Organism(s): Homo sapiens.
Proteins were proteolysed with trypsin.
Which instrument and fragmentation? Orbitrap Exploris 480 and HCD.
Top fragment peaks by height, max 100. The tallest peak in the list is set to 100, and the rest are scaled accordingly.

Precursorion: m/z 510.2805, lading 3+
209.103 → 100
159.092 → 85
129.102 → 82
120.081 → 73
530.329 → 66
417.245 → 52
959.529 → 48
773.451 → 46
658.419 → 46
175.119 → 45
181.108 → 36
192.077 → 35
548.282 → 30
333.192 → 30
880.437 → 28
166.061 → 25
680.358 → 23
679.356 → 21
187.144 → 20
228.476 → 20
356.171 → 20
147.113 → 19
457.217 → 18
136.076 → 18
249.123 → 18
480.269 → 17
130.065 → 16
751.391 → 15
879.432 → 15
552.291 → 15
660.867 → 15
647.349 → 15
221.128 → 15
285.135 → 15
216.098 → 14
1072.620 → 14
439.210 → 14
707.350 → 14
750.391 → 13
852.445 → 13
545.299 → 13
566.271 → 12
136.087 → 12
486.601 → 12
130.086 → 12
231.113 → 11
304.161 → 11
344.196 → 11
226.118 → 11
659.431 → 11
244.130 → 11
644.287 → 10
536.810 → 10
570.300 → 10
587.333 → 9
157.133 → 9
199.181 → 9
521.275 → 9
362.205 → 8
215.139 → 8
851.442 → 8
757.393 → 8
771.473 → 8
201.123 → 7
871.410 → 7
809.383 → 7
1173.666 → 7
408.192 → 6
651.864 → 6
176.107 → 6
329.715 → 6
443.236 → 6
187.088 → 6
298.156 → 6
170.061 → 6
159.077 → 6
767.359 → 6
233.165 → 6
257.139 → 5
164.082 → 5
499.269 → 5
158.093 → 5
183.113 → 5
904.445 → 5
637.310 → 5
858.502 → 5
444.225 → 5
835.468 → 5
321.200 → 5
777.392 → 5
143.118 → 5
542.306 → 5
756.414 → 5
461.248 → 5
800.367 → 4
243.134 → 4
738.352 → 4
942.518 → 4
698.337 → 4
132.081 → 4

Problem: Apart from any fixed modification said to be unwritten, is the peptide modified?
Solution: None.

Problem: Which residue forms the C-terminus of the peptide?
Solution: R, arginine.

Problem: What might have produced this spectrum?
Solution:
1. AHFTIWDKLLER [almost certain]

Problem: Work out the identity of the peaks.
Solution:
175.119	y1
304.161	y2
417.245	y3
530.329	y4
658.419	y5
329.715	y5^2
773.451	y6
959.529	y7
480.269	y7^2
1072.620	y8
536.810	y8^2
1173.666	y9
587.333	y9^2
660.867	y10^2
486.601	y11^3
209.103	b2
356.171	b3
457.217	b4
570.300	b5
871.410	b7
158.093	y1-NH3
321.200	y5-NH3^2
756.414	y6-NH3
651.864	y10-H2O^2
439.210	b4-H2O
552.291	b5-H2O
548.282	b9-NH3^2
181.108	a2
542.306	a5
187.144	TI-CO internal
215.139	TI internal
221.128	FT-CO internal
231.113	FT-H2O internal
243.134	LE internal
244.130	DK internal
249.123	FT internal
257.139	HF-CO internal
285.135	HF internal
344.196	FTI-H2O internal
362.205	FTI internal
499.269	HFTI internal
120.081	imm. F
159.092	imm. W